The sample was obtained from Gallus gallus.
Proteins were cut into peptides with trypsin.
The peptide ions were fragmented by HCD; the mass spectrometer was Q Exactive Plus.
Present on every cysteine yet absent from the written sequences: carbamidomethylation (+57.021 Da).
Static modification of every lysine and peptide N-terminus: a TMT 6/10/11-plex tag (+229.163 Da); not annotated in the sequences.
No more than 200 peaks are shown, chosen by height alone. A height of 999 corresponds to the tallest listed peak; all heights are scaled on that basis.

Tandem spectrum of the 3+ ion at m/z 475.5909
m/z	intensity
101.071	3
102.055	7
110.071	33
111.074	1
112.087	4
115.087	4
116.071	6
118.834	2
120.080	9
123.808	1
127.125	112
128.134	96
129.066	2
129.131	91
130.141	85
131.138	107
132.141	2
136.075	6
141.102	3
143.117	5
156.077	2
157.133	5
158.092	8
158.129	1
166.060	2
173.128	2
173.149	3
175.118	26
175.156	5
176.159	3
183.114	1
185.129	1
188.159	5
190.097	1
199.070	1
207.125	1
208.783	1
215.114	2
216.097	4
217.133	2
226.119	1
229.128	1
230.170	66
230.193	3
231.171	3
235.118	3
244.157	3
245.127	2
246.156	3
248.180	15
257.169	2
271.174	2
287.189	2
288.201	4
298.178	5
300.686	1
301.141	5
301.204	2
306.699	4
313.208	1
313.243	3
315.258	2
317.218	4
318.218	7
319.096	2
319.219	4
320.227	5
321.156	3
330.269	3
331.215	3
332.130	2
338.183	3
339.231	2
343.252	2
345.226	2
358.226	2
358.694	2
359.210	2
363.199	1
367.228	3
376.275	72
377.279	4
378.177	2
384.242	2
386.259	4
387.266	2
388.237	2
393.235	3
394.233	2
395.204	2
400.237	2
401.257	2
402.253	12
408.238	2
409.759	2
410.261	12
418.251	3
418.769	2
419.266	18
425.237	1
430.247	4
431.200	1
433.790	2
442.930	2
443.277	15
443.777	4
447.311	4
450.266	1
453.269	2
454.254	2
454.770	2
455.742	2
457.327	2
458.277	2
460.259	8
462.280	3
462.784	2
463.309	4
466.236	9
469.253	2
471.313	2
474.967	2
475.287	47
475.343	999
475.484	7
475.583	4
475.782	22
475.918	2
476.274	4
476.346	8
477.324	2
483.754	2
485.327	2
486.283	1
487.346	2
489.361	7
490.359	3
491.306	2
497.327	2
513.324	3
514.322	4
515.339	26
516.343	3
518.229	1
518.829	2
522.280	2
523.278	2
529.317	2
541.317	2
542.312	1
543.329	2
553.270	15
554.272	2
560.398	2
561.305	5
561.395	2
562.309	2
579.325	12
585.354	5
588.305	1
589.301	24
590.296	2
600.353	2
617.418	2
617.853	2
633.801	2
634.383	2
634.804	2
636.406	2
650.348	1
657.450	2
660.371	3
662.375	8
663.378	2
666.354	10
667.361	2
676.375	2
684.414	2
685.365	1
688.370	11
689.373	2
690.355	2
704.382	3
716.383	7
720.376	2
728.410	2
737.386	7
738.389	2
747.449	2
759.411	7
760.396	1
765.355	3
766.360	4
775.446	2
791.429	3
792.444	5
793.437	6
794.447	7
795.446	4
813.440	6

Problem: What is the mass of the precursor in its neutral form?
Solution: A neutral mass of 1423.751 Da follows from (m/z − 1.00728) × 3.

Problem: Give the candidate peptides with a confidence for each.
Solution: TEEVALSQYR - almost certain

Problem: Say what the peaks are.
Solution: y1 at 175.118; y2 at 338.183; y3 at 466.236; y4 at 553.270; y5 at 666.354; y6 at 737.386; b1 at 331.215; b2 at 460.259; b3 at 589.301; b4 at 688.370; b5 at 759.411; y1-NH3 at 158.092; y2-NH3 at 321.156; a3 at 561.305; a4 at 660.371; imm. Q at 101.071; imm. E at 102.055; imm. R-NH3 at 112.087; imm. Y at 136.075; intact tag at 230.170; tag reporter at 127.125; tag reporter at 128.134; tag reporter at 129.131; tag reporter at 130.141; tag reporter at 131.138; tag reporter 13C at 132.141; intact tag 13C at 231.171; y4 13C at 554.272; a3 13C at 562.309; y5 13C at 667.361; b4 13C at 689.373; y6 13C at 738.389

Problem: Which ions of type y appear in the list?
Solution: y1, y2, y3, y4, y5 and y6.

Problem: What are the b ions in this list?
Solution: b1, b2, b3, b4 and b5.

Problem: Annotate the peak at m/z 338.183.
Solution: m/z 338.183 is identified as y2, representing the last 2 residues (YR), charge 1+.

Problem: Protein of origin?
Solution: Spermatogenesis-defective protein 39 homolog (VIPAS39, A0A8V0XQP5), residues 276 to 285.